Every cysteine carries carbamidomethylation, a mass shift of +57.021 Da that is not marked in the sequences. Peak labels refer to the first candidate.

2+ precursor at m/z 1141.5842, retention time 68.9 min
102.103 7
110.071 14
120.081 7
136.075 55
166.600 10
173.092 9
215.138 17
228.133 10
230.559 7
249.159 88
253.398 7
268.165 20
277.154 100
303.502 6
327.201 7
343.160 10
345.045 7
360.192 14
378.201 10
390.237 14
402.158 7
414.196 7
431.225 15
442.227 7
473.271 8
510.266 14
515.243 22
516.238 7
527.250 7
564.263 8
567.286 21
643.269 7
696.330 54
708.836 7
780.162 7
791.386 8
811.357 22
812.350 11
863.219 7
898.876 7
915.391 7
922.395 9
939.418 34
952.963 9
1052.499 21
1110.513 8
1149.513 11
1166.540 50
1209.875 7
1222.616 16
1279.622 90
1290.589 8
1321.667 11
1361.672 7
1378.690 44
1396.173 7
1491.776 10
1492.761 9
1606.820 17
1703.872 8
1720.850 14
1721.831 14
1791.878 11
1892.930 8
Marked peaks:
imm F	120.08
imm Y	136.08
int TA	173.09
int LT	215.14
int NL	228.13
a(2)	249.16
b(2)	277.15
int NLV	327.20
int DNL	343.16
int YLT-H2O	360.19
int YLT	378.20
b(3)	390.24
int TADN	402.16
int ADNL	414.20
int DNLV	442.23
b(4)-H2O	473.27
y(5)	567.29
y(6)	696.33
b(7)	791.39
y(7)	811.36
y(8)-NH3	922.40
y(8)	939.42
y(9)	1052.50
y(10)-NH3	1149.51
y(10)	1166.54
y(11)	1279.62
y(12)-NH3	1361.67
y(12)	1378.69
y(13)	1491.78
y(15)	1720.85
y(16)	1791.88
y(17)	1892.93
Plausible peptides:
  IYLTADNLVLNLQDESFTRG - near certain
Calculated monoisotopic mass: 2281.1590 Da
Matched intensity: 71%
Protein's organism: Homo sapiens
Stretches of unproven order: I1-Y2, D6-N7, S16-G20

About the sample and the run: The sample under study is from Homo sapiens. The sample: clinical group: histologically normal; time: fetal; material: heart; extract: SDS-PAGE gel protein fractionation; method: gel fractionation, LTQ Orbitrap Velos; fraction: 17. Peptide fragmentation: HCD.